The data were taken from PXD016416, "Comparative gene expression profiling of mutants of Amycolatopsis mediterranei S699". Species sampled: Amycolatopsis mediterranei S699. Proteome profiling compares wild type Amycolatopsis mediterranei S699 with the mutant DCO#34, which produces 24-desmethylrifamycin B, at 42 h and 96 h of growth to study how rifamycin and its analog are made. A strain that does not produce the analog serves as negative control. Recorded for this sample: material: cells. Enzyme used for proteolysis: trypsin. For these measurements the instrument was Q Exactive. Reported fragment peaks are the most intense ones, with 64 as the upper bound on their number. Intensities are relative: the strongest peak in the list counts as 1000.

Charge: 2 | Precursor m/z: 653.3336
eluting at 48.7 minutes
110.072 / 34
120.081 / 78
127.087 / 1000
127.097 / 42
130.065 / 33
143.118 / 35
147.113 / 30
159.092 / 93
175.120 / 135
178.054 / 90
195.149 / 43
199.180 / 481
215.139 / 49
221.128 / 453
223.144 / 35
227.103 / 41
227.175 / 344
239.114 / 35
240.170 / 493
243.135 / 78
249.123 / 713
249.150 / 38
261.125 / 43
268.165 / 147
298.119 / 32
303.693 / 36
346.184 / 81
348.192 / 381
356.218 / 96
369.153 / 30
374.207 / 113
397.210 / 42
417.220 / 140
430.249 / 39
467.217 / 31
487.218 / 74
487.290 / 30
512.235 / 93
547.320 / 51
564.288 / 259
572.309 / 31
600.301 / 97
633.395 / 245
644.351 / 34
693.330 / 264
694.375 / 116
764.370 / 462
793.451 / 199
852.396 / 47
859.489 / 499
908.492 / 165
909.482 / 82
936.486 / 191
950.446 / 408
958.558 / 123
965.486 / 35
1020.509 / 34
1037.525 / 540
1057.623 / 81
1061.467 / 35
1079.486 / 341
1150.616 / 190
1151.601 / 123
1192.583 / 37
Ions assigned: 175.120: y1 +R; 346.184: y3 +GN; 417.220: y4 +A; 564.288: y5 +F; 693.330: y6 +E; 764.370: y7 +A; 950.446: y8 +W; 1079.486: y9 +E; 1192.583: y10 +L; 227.175: b2 +LL; 356.218: b3 +E; 467.217: y8-NH3 2+; 1061.467: y9-H2O; 199.180: a2; 120.081: Imm-F; 159.092: Imm-W
Best match: LLEWAEFAGNR (very strong, 99%)
Modified residues: none
Formula: C60H88N16O17
Monoisotopic mass: 1304.6513 Da
Precursor mass error: +1.0 ppm
Matched intensity: 31%
Species: Amycolatopsis mediterranei
Measured neutral mass: 1304.653 Da
Stretches of unproven order: G9-N10
Probable co-eluting peptide: TFVVPEPYIIK (2+, m/z 653.38): 147.113: y1; 249.123: b2; 348.192: b3; 633.395: y5; 859.489: y7; 958.558: y8; 1057.623: y9